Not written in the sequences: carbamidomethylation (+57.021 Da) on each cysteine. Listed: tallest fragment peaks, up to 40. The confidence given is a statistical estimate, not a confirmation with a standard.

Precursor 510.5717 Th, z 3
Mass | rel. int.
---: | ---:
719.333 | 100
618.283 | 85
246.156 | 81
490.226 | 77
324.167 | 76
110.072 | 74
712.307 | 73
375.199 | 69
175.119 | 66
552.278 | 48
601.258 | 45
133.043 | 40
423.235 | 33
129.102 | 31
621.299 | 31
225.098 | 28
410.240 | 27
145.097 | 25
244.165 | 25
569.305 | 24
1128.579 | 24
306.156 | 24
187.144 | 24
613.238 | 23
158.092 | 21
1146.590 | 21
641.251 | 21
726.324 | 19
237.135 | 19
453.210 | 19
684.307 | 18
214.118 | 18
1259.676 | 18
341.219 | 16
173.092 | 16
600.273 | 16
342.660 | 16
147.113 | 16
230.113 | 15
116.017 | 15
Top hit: VSHVECVTQDEAR
Chance of being right: 99%
Modifications: only the fixed ones
Formula: C61H100N20O24S
Theoretical neutral mass: 1528.6940 Da
Precursor error: -0.5 ppm
Explained intensity: 70%
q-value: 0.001
Observed mass: 1528.693 Da
Peaks accounted for:
m/z 110.07: immonium H
m/z 133.04: immonium C(cam)
m/z 158.09: y1-NH3
m/z 175.12: y1
m/z 225.10: internal SH
m/z 230.11: internal TQ
m/z 237.14: internal HV
m/z 246.16: y2
m/z 306.16: b3-H2O
m/z 324.17: b3
m/z 375.20: y3
m/z 423.24: b4
m/z 453.21: internal SHVE
m/z 490.23: y4
m/z 552.28: b5
m/z 600.27: y5-H2O
m/z 601.26: y5-NH3
m/z 618.28: y5
m/z 712.31: b6
m/z 719.33: y6

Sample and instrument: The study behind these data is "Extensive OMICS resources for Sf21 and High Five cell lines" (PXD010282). Species in the dataset: Spodoptera frugiperda and Trichoplusia ni. Sample details: strain: Sf21; material: cells; extract: tryptic peptides, high pH reversed-phase prefractionated; method: MaxQuant Andromeda peak list, HCD FTMS. Proteins were cut into peptides with trypsin. Fragments with a clear isotope pattern were recalculated as singly charged ions.